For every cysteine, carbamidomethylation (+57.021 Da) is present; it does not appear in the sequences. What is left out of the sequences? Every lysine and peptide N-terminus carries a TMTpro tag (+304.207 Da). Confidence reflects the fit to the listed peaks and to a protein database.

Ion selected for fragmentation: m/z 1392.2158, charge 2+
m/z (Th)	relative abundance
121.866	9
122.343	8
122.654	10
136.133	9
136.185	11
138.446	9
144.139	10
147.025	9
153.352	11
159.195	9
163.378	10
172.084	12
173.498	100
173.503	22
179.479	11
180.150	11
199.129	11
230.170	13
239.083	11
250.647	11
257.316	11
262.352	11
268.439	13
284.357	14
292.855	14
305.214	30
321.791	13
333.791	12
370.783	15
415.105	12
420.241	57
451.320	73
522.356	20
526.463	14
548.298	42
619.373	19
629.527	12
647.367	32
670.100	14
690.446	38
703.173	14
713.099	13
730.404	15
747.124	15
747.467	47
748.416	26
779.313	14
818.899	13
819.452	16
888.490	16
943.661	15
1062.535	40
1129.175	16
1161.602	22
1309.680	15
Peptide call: DQVTAQDVFQDNIEEGPAAK [near certain, 99%]
Mods: only the fixed ones
Molecular formula: C108[13C]14H193N27[15N]4O42
Theoretical neutral mass: 2782.4270 Da
Error: -3.6 ppm
Intensity explained: 45%
Bonds covered: 11 of 19
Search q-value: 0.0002
Order not shown by the fragments: Q6-D7, F9-E15, P17-A18
Identified fragments:
451.320: y1
420.241: b1
747.467: y5
548.298: b2
1062.535: b7
690.446: y4
647.367: b3
305.214: cleaved tag
748.416: b4
1161.602: b8
522.356: y2
619.373: a3
819.452: b5
730.404: b4-H2O

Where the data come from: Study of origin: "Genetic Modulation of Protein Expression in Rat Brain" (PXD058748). The sample comes from Rattus norvegicus. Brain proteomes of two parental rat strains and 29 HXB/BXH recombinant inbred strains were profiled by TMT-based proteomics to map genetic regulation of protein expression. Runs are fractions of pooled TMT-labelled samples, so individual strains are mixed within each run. The sample: material: whole brain. Protease used: trypsin. For these measurements the instrument was Orbitrap Fusion and fragmentation was done by HCD.